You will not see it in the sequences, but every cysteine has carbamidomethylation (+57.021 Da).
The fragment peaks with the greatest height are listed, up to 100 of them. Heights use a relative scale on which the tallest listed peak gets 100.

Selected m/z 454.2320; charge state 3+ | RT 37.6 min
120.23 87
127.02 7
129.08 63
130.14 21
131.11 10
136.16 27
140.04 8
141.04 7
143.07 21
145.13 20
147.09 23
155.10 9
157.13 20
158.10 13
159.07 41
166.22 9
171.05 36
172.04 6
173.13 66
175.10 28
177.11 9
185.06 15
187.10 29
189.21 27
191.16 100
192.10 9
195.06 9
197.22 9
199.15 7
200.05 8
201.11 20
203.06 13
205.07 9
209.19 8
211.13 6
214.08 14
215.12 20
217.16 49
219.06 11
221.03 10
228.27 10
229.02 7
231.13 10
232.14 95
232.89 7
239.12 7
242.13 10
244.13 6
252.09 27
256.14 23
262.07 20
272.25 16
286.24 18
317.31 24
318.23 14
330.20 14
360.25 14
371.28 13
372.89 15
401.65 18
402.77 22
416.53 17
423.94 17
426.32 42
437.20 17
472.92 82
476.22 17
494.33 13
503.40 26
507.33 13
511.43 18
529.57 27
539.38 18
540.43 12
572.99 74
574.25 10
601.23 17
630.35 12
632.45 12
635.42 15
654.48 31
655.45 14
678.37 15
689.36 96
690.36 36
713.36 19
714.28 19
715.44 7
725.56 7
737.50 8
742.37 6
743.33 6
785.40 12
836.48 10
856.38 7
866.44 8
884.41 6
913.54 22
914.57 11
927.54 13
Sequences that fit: {"TDSIAAALDRDGR": 0.99}
Modified residues: none | Elemental formula: C54H93N19O22 | Calculated monoisotopic mass: 1359.6743 Da | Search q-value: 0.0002 | Protein match: Glycerol kinase (glpK, I7GG85) | Protein positions: 123-135 | Taxon: Mycolicibacterium smegmatis
Marked peaks: 175.10 y1 | 232.14 y2 | 503.40 y4 | 437.20 y8++ | 472.92 y9++ | 529.57 y10++ | 572.99 y11++ | 217.16 b2 | 743.33 b8 | 157.13 y1-H2O | 856.38 y8-NH3 | 199.15 b2-H2O | 725.56 b8-H2O | 189.21 a2 | 630.35 b7 or y12++

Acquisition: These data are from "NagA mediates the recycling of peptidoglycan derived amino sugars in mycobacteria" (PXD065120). The biological source of the sample is Mycolicibacterium smegmatis. Sample details: material: whole cells; medium: Middlebrook 7H9; time: mid-exponential phase (OD600 0.8); genotype: wild type. Digestion protease: trypsin. Instrument = Orbitrap Fusion. Low-resolution MS/MS; allow 0.5 m/z on fragment masses.